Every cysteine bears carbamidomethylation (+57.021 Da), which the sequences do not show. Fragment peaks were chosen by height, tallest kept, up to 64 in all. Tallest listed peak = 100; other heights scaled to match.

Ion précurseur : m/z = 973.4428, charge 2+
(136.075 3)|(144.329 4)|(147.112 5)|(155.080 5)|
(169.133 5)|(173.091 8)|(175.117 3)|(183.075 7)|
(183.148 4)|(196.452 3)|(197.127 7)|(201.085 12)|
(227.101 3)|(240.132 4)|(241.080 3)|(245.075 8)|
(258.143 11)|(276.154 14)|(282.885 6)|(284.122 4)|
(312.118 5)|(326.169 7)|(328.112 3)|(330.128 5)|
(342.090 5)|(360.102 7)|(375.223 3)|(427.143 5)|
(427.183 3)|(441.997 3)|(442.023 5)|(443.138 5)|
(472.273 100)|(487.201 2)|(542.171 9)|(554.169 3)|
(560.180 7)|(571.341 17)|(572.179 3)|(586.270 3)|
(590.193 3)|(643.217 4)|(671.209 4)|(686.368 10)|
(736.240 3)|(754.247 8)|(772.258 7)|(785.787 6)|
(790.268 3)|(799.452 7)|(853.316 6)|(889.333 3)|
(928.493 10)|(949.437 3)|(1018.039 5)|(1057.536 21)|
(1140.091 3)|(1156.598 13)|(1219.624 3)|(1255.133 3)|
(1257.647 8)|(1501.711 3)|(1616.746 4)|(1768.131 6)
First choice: EAEDDETVEEIDVPVEK
How sure: 0.99
Calculated mass: 1944.8688 Da; Matched intensity: 73%; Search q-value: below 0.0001; Protein's organism: Sparus aurata; Precursor neutral mass: 1944.871 Da
Annotation:
mz,ion
472.273,y4
1057.536,y9
571.341,y5
276.154,y2
1156.598,y10
201.085,b2
258.143,y2-H2O
686.368,y6
928.493,y8
542.171,b5-H2O
1257.647,y11
173.091,a2
245.075,internal ED
197.127,internal VP
799.452,y7
360.102,internal EDD
772.258,b7-H2O
183.075,b2-H2O
560.180,b5
326.169,internal PVE
312.118,b3-H2O
342.090,internal EDD-H2O
427.143,b4-H2O
147.112,y1
330.128,b3
169.133,internal VP-CO
671.209,b6-H2O
1616.746,y14
790.268,b7
375.223,y3
889.333,b8
1501.711,y13
487.201,internal EEID

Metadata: organism=Sparus aurata. Sample conditions: material: skin mucus; treatment: repeated net-handling. Proteolytic enzyme: trypsin. The data come from Q Exactive.